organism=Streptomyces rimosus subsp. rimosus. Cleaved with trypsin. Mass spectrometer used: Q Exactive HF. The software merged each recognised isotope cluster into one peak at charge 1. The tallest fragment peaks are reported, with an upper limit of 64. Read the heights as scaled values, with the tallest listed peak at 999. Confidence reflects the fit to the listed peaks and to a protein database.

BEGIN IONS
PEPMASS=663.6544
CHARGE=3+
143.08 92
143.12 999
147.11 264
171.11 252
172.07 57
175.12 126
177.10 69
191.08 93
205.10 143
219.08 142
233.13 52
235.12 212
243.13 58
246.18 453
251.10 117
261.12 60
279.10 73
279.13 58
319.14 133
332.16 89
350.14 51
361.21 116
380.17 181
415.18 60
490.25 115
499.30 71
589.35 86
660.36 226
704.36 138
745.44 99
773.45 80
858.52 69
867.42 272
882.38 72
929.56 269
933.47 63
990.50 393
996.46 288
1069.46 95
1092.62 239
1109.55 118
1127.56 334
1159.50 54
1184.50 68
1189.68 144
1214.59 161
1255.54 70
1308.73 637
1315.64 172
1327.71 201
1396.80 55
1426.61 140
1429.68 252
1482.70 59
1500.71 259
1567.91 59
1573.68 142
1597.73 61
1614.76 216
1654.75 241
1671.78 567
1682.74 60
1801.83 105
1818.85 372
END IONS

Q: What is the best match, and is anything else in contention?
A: GIFGNANTSHGC(cam)IGLEDVK
Assignment confidence: near certain

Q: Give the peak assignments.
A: a2 at 143.12, y1 at 147.11, b2 at 171.11, int(GN) at 172.07, int(FG-CO) at 177.10, int(FG) at 205.10, int(LE) at 243.13, y2 at 246.18, int(FGN) at 319.14, y3 at 361.21, int(GLED) at 415.18, y4 at 490.25, y6 at 660.36, y7 at 773.45, y8 at 933.47, y9 at 990.50, y10-H2O at 1109.55, y10 at 1127.56, y11 at 1214.59, y12 at 1315.64, y13 at 1429.68, y14 at 1500.71, y15-NH3 at 1597.73, y15 at 1614.76, y16-NH3 at 1654.75, y16 at 1671.78, y17-NH3 at 1801.83, y17 at 1818.85

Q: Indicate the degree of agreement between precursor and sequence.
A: theoretical_mz=663.6547; error=-0.4 ppm.

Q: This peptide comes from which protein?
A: L,D-transpeptidase LppS (lppS5, A0ABY3YZW5), residues 341 to 359.